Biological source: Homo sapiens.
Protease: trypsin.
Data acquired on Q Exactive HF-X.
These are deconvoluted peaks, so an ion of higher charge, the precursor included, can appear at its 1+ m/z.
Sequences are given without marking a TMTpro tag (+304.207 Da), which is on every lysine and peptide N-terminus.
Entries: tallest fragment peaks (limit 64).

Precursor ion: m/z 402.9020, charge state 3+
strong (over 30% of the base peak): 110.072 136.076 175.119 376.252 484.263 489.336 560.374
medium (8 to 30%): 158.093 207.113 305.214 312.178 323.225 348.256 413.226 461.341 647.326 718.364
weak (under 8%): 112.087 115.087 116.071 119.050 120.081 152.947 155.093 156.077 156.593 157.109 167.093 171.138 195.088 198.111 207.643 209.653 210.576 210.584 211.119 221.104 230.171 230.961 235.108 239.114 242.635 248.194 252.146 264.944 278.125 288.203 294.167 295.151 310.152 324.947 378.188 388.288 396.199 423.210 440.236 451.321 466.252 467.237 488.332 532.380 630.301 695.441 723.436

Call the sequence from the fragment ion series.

Given a precursor m/z of 402.9020 and a charge of 3+, the neutral mass equals 1205.684 Da.

y ions in order from the C-terminus, measured from water plus a proton (19.018):
y1 175.119: +156.101 = R
y2 312.178: +137.059 = H
y3 413.226: +101.048 = T
y4 484.263: +71.037 = A
y5 647.326: +163.063 = Y
y6 718.364: +71.038 = A
Last y -> MH+ (whole peptide): 488.33 = possibly A + L/I, after taking off the terminal +304.21 (order not shown)

b ladder, starting at 1.007 for a proton, read from the N-terminus:
b1 376.252: +375.245 = A with the terminal +304.21
b2 489.336: +113.084 = L/I
b3 560.374: +71.038 = A
b4 723.436: +163.062 = Y

The matching sequence is AIAYATHR, which has a calculated mass of 1205.684 Da. The steps do not tell L from I, so the letters chosen there are not shown by the ladders.

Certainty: 99%
Assigned peaks:
110.072	immonium H
112.087	immonium R-NH3
136.076	immonium Y
156.593	y2++
157.109	y1-H2O
158.093	y1-NH3
175.119	y1
198.111	y3-H2O++
207.113	internal-AY-CO
211.119	internal-TH-CO
221.104	internal-TH-H2O
235.108	internal-AY
239.114	internal-TH
242.635	y4++
294.167	y2-H2O
295.151	y2-NH3
305.214	tag ion
310.152	internal-ATH
312.178	y2
348.256	a1
376.252	b1
396.199	y3-NH3
413.226	y3
461.341	a2
466.252	y4-H2O
467.237	y4-NH3
484.263	y4
489.336	b2
532.380	a3
560.374	b3
630.301	y5-NH3
647.326	y5
695.441	a4
718.364	y6
723.436	b4